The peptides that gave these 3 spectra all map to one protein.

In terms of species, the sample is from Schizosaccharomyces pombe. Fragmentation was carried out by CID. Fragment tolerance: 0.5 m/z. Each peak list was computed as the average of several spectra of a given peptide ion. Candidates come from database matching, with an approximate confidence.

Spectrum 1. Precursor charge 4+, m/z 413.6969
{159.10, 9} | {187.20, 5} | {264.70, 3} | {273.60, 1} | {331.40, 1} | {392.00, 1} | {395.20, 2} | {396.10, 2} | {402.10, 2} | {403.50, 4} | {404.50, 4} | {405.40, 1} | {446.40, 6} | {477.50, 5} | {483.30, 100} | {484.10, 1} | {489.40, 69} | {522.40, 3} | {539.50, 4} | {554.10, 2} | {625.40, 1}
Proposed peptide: SVESSEKDEDEAAKK
Estimated confidence: very strong
Labelled peaks: 446.40 y12+++, 489.40 y13+++ +E, 522.40 y14+++ +V, 187.20 b2 +SV, 483.30 y13-H2O+++, 159.10 a2

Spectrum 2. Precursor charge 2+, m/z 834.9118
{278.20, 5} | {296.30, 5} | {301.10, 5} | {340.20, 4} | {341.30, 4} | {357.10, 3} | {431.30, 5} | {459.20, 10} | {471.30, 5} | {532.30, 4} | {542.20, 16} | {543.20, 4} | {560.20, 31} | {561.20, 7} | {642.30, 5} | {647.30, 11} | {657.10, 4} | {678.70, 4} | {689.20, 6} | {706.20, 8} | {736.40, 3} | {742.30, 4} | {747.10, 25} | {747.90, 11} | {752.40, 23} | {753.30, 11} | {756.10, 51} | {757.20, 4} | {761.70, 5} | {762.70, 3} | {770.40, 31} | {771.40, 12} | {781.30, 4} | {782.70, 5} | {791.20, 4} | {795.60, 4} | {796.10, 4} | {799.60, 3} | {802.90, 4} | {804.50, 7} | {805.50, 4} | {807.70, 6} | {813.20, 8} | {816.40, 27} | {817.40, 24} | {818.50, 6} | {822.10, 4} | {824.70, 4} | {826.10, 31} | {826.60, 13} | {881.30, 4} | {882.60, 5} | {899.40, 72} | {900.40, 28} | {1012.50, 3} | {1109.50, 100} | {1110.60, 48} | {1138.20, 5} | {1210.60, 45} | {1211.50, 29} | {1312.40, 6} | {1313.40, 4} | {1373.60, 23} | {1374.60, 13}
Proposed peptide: TGHYTPIPC(+57.02)GNNPLK
Estimated confidence: very strong
Labelled peaks: 357.10 y3 +PLK, 471.30 y4 +N, 642.30 y6 +GN, 899.40 y8 +PC(+57.02), 1012.50 y9 +I, 1109.50 y10 +P, 1210.60 y11 +T, 1373.60 y12 +Y, 756.10 y13++ +H, 459.20 b4, 560.20 b5 +T, 770.40 b7 +PI, 1312.40 b12, 340.20 y3-NH3, 747.10 y13-H2O++, 278.20 b3-H2O, 542.20 b5-H2O, 752.40 b7-H2O, 431.30 a4, 532.30 a5, 826.10 prec-H2O++, 561.20 b5 isotope, 753.30 b7-H2O isotope, 771.40 b7 isotope, 900.40 y8 isotope, 1110.60 y10 isotope, 1211.50 y11 isotope, 1313.40 b12 isotope, 1374.60 y12 isotope

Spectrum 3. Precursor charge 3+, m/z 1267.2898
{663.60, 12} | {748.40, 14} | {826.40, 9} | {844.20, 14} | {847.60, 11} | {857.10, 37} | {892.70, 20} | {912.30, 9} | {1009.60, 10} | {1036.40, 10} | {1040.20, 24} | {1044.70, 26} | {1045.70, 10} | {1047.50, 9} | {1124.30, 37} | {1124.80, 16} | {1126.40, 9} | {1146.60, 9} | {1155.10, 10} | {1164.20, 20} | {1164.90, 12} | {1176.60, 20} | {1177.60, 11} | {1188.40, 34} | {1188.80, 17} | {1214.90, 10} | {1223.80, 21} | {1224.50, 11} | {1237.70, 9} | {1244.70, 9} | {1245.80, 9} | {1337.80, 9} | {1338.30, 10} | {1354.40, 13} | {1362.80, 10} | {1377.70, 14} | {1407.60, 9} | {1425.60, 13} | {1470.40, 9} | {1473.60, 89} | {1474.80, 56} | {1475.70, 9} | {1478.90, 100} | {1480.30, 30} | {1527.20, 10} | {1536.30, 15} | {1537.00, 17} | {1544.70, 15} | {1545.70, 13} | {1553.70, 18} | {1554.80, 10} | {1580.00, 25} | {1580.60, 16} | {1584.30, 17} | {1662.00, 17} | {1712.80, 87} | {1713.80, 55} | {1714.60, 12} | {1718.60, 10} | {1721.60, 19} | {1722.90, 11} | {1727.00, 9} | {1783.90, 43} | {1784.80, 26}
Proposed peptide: SYIDYSDPNAEVAKPAPVVAPAAPTVEAEVNGVEDSK
Estimated confidence: very strong
Labelled peaks: 748.40 y7, 1047.50 y10 +AEV, 1176.60 y11 +E, 1473.60 y14 +PTV, 1544.70 y15 +A, 1712.80 y17 +PA, 857.10 y17++, 892.70 y18++ +A, 1040.20 y21++ +PVV, 1124.30 y23++ +PA, 1188.40 y24++ +K, 1223.80 y25++ +A, 1337.80 y27++ +EV, 1478.90 y30++ +PNA, 1536.30 y31++ +D, 1580.00 y32++ +S, 844.20 b7, 1126.40 b10 +PNA, 1354.40 b12 +EV, 1425.60 b13 +A, 1553.70 b14 +K, 1721.60 b16 +PA, 1044.70 b20++, 1164.20 b23++ +PAA, 1662.00 b33++, 1407.60 b13-H2O, 1155.10 b23-H2O++, 1527.20 b30++ or y31-H2O++, 1783.90 y18 or b35++, 1177.60 y11 isotope, 1545.70 y15 isotope, 1554.80 b14 isotope, 1713.80 y17 isotope

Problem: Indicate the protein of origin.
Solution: H/ACA ribonucleoprotein complex subunit cbf5 (cbf5, O14007).

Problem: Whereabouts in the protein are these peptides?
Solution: TGHYTPIPCGNNPLK (41-55), SYIDYSDPNAEVAKPAPVVAPAAPTVEAEVNGVEDSK (390-426), SVESSEKDEDEAAKK (430-444).

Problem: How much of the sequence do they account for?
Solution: 67 of its 474 residues (14%).